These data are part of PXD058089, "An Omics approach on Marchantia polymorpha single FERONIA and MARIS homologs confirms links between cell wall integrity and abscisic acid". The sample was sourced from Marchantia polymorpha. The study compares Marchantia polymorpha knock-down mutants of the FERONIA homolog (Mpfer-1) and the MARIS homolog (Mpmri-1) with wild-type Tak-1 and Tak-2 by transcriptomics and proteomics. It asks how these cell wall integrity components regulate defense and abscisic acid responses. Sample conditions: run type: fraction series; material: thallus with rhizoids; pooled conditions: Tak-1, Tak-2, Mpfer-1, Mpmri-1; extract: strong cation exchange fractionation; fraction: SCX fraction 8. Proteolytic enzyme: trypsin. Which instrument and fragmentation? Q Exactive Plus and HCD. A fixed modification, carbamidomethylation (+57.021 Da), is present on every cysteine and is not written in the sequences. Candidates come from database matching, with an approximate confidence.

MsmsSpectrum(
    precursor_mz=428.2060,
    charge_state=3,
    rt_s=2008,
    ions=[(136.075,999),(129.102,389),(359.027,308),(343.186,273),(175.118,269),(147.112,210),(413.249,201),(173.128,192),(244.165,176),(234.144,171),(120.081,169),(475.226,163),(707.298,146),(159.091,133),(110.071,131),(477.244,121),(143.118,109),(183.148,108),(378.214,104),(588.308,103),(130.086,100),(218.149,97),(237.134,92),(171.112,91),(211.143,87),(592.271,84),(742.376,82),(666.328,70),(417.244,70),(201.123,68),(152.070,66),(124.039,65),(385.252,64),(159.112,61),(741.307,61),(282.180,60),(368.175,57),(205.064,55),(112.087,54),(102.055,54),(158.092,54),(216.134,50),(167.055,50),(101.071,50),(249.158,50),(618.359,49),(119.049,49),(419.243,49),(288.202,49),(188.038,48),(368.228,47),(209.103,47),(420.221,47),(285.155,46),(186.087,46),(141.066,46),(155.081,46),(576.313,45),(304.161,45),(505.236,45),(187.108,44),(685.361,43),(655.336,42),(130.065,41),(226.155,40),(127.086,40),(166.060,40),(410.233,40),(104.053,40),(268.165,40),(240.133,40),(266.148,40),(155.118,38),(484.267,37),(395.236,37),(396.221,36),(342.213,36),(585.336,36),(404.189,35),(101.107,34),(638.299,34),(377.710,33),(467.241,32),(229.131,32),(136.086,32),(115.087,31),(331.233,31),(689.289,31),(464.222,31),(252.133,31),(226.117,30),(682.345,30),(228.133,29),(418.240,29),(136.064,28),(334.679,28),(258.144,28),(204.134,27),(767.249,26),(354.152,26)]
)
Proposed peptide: KVNAYDDGWSK (confidence 0.99)
PTMs: none
Chemical formula: C57H83N15O19
Monoisotopic mass: 1281.5990 Da
Precursor mass error: -2.2 ppm
Cleavages seen: 8 of 10
Protein's organism: Marchantia polymorpha
Neutral mass: 1281.596 Da
Ion assignments: 101.107 a1; 129.102 y1-H2O; 130.086 y1-NH3; 136.075 imm(Y); 147.112 y1; 159.091 imm(W); 211.143 b2-NH3; 216.134 y2-H2O; 234.144 y2; 285.155 internal VNA; 342.213 b3; 354.152 y6++; 385.252 a4; 395.236 b4-H2O; 396.221 b4-NH3; 413.249 b4; 420.221 y3; 477.244 y4; 576.313 b5; 592.271 y5; 689.289 y6-H2O; 707.298 y6